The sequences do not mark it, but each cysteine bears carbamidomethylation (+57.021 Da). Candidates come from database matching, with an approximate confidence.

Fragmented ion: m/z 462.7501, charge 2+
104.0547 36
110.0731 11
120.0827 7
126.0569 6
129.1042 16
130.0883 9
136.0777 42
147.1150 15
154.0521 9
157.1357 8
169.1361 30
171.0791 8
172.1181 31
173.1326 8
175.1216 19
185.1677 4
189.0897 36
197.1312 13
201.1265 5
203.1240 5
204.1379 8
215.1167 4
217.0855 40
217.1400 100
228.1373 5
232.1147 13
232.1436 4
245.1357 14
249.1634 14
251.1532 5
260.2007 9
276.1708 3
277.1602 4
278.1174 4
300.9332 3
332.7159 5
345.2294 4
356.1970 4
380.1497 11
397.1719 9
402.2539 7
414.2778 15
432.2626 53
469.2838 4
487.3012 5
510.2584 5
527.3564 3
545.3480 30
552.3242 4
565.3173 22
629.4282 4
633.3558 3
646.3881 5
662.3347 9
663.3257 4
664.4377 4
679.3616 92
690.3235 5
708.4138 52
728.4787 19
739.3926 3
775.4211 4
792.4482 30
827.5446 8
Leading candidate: SEYISLGR (0.99)
Modified residues: none; Chemical formula: C40H65N11O14; Matched intensity: 31%; Bond coverage: 6 of 7; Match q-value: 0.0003; Precursor neutral mass: 923.486 Da; Order taken from the database: S1-E2
Peak assignments:
mz,ion
175.1216,y1
232.1436,y2
345.2294,y3
432.2626,y4
545.3480,y5
708.4138,y6
217.0855,b2
380.1497,b3
215.1167,y2-17
189.0897,a2
136.0777,Y immonium

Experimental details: Recorded for this sample: material: bacterial cells; medium: meat simulation medium; time: exponential growth phase. Digest: trypsin. Acquired on Q Exactive HF-X with HCD.